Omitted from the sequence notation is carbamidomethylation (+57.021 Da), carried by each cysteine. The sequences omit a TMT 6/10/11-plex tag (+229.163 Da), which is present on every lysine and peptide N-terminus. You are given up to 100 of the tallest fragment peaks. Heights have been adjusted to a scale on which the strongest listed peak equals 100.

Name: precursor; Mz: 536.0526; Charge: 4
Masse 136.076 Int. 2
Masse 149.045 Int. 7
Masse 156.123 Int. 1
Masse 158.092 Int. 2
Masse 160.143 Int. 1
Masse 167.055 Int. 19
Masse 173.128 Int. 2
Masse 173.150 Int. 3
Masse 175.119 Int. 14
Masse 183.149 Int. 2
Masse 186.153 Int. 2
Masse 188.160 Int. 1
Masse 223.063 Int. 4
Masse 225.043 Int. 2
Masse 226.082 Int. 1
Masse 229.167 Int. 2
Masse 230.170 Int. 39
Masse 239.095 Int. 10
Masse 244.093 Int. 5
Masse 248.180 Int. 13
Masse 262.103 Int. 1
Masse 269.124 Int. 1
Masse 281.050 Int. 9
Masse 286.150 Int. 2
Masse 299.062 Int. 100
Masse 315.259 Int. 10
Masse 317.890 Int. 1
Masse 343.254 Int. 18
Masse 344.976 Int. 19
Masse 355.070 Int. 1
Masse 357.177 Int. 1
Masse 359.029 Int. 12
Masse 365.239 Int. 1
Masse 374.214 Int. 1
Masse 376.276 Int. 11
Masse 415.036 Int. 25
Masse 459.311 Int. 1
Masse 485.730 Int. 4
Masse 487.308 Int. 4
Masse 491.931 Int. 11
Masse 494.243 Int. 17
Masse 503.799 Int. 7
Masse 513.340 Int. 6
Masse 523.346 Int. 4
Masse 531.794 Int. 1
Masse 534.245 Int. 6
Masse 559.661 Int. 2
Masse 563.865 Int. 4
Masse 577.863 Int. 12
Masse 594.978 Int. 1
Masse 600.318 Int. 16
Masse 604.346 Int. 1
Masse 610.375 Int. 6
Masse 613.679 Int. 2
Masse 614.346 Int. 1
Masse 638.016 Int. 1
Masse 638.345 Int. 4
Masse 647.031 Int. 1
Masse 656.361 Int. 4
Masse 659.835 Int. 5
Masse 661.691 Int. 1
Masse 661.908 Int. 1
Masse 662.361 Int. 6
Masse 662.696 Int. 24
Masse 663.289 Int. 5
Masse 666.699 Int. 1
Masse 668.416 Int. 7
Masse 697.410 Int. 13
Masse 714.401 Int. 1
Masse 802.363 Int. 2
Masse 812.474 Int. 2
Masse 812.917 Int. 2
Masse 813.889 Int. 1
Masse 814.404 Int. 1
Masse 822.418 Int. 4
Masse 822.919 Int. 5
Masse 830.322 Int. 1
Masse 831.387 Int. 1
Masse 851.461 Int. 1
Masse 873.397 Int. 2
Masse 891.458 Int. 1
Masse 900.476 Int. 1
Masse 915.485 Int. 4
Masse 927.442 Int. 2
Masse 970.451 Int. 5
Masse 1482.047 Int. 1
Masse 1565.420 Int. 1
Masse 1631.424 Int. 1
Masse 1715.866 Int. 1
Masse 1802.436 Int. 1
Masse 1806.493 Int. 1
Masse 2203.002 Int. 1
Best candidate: LPLDKEPARECAQR - confident, 99%
Calculated mass: 2140.1829 Da
Mass error: -0.7 ppm
Explained intensity: 33%
Cleavages seen: 10 of 13
Neutral mass: 2140.181 Da
Peak identities:
* 158.092 = y1-NH3
* 175.119 = y1
* 230.170 = cleaved tag
* 286.150 = y2-NH3
* 315.259 = a1
* 343.254 = b1
* 374.214 = y3
* 485.730 = y8-NH3 2+
* 491.931 = y10 3+
* 494.243 = y8 2+
* 513.340 = b5 2+
* 531.794 = precursor-NH3 4+
* 534.245 = y4
* 577.863 = b6 2+
* 600.318 = y13 3+
* 613.679 = b12 3+
* 656.361 = b13 3+
* 661.908 = b8 2+
* 663.289 = y5
* 668.416 = b4
* 714.401 = precursor 3+
* 802.363 = y6-NH3
* 812.474 = internal-PLDKE
* 873.397 = y7-NH3
* 891.458 = y13-NH3 2+
* 970.451 = y8-NH3

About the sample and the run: This one is from Homo sapiens. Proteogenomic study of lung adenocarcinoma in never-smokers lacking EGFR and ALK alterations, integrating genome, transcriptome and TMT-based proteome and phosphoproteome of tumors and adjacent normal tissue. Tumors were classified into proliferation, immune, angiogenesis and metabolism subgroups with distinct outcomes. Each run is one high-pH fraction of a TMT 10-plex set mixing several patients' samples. Protease for the digest: trypsin. Fragment spectra were generated by HCD and measured on Q Exactive.